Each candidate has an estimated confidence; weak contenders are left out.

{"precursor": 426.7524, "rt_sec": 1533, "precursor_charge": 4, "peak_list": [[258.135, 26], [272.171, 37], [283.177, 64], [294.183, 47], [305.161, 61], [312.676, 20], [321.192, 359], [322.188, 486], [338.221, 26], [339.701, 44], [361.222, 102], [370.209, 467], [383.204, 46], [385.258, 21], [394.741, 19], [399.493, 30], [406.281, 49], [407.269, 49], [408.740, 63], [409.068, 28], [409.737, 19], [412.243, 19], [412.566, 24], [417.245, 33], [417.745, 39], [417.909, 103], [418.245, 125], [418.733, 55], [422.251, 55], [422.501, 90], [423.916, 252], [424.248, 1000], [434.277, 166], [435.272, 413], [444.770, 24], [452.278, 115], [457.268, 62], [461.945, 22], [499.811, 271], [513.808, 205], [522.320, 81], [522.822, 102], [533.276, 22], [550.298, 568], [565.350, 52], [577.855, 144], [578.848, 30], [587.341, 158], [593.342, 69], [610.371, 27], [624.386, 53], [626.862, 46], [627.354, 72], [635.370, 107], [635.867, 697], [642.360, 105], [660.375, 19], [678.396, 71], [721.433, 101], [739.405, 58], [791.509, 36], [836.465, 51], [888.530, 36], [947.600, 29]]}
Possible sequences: not identified
Measured neutral mass: 1702.980 Da

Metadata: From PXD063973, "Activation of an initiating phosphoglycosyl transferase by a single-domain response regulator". The sample was sourced from Myxococcus xanthus DK 1622. Sample conditions: strain: DK1622 background; material: cells. The protease here was trypsin. Instrument and fragmentation method: Orbitrap Exploris 480, HCD.